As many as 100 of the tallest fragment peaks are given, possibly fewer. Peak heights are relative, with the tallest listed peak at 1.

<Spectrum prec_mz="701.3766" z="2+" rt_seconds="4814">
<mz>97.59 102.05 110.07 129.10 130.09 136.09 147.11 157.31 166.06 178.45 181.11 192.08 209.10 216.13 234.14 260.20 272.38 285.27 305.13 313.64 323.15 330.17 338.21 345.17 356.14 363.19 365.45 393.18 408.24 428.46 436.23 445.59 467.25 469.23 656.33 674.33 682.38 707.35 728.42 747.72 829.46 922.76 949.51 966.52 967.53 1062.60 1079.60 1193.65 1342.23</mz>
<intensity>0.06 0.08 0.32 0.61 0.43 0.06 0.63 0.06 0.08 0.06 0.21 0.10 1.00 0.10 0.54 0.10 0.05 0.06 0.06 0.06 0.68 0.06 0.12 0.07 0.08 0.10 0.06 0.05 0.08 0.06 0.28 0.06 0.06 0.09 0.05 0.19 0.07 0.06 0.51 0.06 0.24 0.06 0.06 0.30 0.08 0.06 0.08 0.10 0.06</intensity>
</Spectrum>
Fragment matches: y1 at 147.11, y2 at 260.20, y6 at 728.42, y7 at 829.46, y8 at 966.52, y9 at 1079.60, y10 at 1193.65, b2 at 209.10, b3 at 323.15, b4 at 436.23, b6 at 674.33, y1-H2O at 129.10, y1-NH3 at 130.09, y8-NH3 at 949.51, b3-H2O at 305.13, b6-H2O at 656.33, a2 at 181.11, internal-PEE at 356.14, E immonium at 102.05, H immonium at 110.07
Proposed sequence: AHNIHTPEELLK, 99%
PTMs: none | Chemical formula: C62H100N18O19 | Monoisotopic mass: 1400.7412 Da | Matched intensity: 71% | Bonds covered: 7 of 11 | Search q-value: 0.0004 | Protein: Elongation factor Ts (tsf, A0ABD4B6P7) | Position in protein: 104-115 | Organism: Helicobacter pylori

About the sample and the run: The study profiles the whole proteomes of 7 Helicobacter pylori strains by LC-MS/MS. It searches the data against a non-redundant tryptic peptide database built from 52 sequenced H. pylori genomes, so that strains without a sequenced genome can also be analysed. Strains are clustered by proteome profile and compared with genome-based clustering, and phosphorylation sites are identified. Conditions of this sample: organism: Helicobacter pylori. Proteolytic enzyme: trypsin.